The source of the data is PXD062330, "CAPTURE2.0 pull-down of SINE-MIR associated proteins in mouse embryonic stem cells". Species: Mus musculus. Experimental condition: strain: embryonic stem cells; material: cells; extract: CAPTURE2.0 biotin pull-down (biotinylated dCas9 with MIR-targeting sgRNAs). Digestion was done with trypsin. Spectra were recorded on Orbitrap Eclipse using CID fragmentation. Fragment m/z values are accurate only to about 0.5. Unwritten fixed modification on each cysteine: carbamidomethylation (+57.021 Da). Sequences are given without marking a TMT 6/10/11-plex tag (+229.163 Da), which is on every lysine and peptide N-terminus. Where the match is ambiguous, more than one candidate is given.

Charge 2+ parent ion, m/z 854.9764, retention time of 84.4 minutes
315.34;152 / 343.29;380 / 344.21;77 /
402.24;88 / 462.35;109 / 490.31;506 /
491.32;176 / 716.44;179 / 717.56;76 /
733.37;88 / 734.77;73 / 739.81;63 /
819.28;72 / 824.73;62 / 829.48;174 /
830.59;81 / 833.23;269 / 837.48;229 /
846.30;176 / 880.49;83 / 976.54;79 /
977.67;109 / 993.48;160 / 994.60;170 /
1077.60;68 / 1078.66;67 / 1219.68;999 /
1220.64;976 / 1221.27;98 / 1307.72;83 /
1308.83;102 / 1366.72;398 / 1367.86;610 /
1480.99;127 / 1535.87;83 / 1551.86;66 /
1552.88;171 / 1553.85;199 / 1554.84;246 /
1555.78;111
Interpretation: LFPELFTTENLR
Posterior probability: 0.99
Close rivals: none close
Modifications: only the fixed ones
Elemental formula: C77[13C]4H126N17[15N]O22
Share of listed intensity explained: 50%
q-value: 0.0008
Source protein: BEN domain-containing protein 3 (Bend3, Q6PAL0)
Location: 744-755
Peak assignments:
315.34;152 a1 / 343.29;380 b1 / 344.21;77 ? /
402.24;88 y3 / 462.35;109 a2 / 490.31;506 b2 /
491.32;176 b2+i / 716.44;179 b4 / 717.56;76 b4+i /
733.37;88 y6 / 734.77;73 ? / 739.81;63 ? /
819.28;72 ? / 824.73;62 ? / 829.48;174 b5 /
830.59;81 b5+i / 833.23;269 ? / 837.48;229 ? /
846.30;176 precursor-H2O^2 / 880.49;83 y7 / 976.54;79 ? /
977.67;109 ? / 993.48;160 y8 / 994.60;170 ? /
1077.60;68 b7 / 1078.66;67 ? / 1219.68;999 y10 /
1220.64;976 ? / 1221.27;98 ? / 1307.72;83 b9 /
1308.83;102 ? / 1366.72;398 y11 / 1367.86;610 ? /
1480.99;127 ? / 1535.87;83 ? / 1551.86;66 ? /
1552.88;171 ? / 1553.85;199 ? / 1554.84;246 ? /
1555.78;111 ?